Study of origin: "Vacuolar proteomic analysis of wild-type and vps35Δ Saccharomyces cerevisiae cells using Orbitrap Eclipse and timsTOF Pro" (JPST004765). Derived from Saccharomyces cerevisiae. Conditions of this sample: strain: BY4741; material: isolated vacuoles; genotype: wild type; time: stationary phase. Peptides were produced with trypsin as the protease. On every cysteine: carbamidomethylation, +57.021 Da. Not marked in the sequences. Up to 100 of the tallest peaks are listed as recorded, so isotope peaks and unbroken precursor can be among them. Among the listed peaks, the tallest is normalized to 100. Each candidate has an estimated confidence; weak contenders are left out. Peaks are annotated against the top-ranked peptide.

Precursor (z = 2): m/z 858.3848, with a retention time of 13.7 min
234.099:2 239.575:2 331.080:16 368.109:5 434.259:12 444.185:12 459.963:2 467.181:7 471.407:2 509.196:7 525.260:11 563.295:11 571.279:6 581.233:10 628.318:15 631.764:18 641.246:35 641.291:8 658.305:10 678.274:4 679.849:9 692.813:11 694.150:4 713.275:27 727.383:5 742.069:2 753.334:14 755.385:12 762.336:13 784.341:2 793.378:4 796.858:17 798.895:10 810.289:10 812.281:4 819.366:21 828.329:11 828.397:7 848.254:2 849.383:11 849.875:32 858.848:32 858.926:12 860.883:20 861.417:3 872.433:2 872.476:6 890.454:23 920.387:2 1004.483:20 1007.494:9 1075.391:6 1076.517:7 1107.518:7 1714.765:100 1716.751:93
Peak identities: 434.26 = y4+, 563.30 = y5+ +E, 793.38 = y7+ +TE, 890.45 = y8+ +P, 1004.48 = y9+ +N, 641.25 = b5+, 872.43 = y8-H2O+, 849.38 = precursor-H2O++, 849.88 = precursor-NH3++
Top hit: M[+15.9949]MSFQANPTEESISK 60% or MM[+15.9949]SFQANPTEESISK 30%
Organism: Saccharomyces cerevisiae
Neutral mass: 1714.755 Da